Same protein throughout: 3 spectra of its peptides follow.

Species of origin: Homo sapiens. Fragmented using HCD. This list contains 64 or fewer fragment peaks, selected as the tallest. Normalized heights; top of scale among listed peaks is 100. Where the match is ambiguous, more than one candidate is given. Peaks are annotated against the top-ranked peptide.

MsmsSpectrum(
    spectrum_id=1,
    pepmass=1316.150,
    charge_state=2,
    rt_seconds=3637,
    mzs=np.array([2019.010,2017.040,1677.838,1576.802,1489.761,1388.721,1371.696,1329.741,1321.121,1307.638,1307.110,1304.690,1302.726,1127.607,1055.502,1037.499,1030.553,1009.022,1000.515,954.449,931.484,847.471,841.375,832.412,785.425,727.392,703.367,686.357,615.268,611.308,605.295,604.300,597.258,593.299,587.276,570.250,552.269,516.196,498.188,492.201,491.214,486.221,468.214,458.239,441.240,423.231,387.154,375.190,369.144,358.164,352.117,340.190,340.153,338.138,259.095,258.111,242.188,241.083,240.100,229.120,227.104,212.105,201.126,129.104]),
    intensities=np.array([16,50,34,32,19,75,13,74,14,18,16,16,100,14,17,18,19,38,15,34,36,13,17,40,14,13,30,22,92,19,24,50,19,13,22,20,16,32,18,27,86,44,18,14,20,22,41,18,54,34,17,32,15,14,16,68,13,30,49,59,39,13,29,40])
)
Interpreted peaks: a2+ at 201.126 | internal-PN at 212.105 | internal-EP at 227.104 | b2+ at 229.120 | internal-EQ-H2O at 240.100 | internal-EE-H2O at 241.083 | internal-IK at 242.188 | internal-EQ at 258.111 | internal-EE at 259.095 | b3-H2O+ at 340.153 | internal-PEL at 340.190 | b3+ at 358.164 | internal-EEQ-H2O at 369.144 | internal-EEQ at 387.154 | internal-PELT at 441.240 | b4-H2O+ at 468.214 | b4+ at 486.221 | y4+ at 491.214 | internal-EEQE at 516.196 | y5-NH3+ at 587.276 | b5-H2O+ at 597.258 | y5+ at 604.300 | b5+ at 615.268 | y12-NH3++ at 686.357 | y6+ at 703.367 | y7+ at 832.412 | y8+ at 931.484 | b8+ at 954.449 | y18-NH3++ at 1000.515 | y18++ at 1009.022 | y9+ at 1030.553 | b9-H2O+ at 1037.499 | b9+ at 1055.502 | p-NH3++ at 1307.638 | y12-NH3+ at 1371.696 | y12+ at 1388.721 | y13+ at 1489.761 | y14+ at 1576.802 | y15+ at 1677.838 | y18+ at 2017.040
Sequence: VEEQEPELTSTPNFVVEVIKNDD
P(correct): 99%

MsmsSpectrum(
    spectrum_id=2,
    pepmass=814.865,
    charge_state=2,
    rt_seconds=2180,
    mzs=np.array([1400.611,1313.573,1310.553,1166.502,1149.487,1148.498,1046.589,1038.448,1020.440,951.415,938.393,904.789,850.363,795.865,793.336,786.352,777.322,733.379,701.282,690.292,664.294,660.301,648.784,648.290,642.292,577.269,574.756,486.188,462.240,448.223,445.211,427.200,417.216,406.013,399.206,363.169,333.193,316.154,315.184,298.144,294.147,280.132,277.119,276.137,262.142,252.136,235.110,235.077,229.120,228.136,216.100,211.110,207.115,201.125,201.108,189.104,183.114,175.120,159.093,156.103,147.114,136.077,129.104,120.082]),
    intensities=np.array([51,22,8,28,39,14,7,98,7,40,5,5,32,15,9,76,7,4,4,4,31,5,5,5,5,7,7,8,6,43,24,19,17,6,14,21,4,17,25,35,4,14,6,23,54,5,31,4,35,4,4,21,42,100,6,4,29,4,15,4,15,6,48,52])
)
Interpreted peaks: F immonium at 120.082 | W immonium at 159.093 | a2+ at 201.125 | internal-SF-CO at 207.115 | b2-H2O+ at 211.110 | internal-QS at 216.100 | b2+ at 229.120 | internal-SF at 235.110 | y2+ at 262.142 | internal-FQ at 276.137 | b3-H2O+ at 298.144 | internal-WK at 315.184 | b3+ at 316.154 | internal-SFQ at 363.169 | b4-H2O+ at 445.211 | y3+ at 448.223 | internal-VSFQ at 462.240 | y10-H2O++ at 574.756 | y4+ at 577.269 | y11-H2O++ at 648.290 | y11-NH3++ at 648.784 | b6-H2O+ at 660.301 | y5+ at 664.294 | y6+ at 793.336 | y7+ at 850.363 | y8+ at 951.415 | y9-H2O+ at 1020.440 | y9+ at 1038.448 | y10-H2O+ at 1148.498 | y10-NH3+ at 1149.487 | y10+ at 1166.502 | y11+ at 1313.573 | y12+ at 1400.611
Sequence: EVSFQSTGESEWKD
P(correct): 99%

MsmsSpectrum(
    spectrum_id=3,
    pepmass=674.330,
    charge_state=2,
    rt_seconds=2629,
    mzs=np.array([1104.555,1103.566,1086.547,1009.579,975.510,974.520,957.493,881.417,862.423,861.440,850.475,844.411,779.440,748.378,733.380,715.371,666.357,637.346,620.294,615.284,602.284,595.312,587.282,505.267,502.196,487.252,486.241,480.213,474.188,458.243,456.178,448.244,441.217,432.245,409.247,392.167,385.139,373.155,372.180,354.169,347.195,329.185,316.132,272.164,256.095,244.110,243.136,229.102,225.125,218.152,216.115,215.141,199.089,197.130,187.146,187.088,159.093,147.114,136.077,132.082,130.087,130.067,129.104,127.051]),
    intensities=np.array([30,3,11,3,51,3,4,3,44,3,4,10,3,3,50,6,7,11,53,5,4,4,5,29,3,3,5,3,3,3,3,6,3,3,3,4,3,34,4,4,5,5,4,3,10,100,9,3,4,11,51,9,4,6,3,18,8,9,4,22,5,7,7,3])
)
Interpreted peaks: y1-H2O+ at 129.104 | y1-NH3+ at 130.087 | y1+ at 147.114 | W immonium at 159.093 | internal-EL-CO at 215.141 | a2+ at 216.115 | y2+ at 218.152 | internal-EL-H2O at 225.125 | internal-EL at 243.136 | b2+ at 244.110 | internal-WE at 316.132 | y3-H2O+ at 329.185 | y3+ at 347.195 | internal-ELE-H2O at 354.169 | internal-ELE at 372.180 | b3+ at 373.155 | y4+ at 448.244 | a4+ at 458.243 | b4+ at 486.241 | y5-H2O+ at 487.252 | y5+ at 505.267 | y6-H2O+ at 602.284 | b5+ at 615.284 | y6+ at 620.294 | y7-H2O+ at 715.371 | y7+ at 733.380 | y8-H2O+ at 844.411 | y8+ at 862.423 | y9-H2O+ at 957.493 | y9+ at 975.510 | y10-H2O+ at 1086.547 | y10+ at 1104.555
Sequence: GWELELN(deam)GTEAK
P(correct): 99%

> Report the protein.
Complement component 1 Q subcomponent-binding protein, mitochondrial (C1QBP, Q07021).

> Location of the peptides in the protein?
GWELELNGTEAK (108-119), VEEQEPELTSTPNFVVEVIKNDD (155-177), EVSFQSTGESEWKD (208-221).

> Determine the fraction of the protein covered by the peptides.
They cover 17% of the protein, 49 of its 282 residues.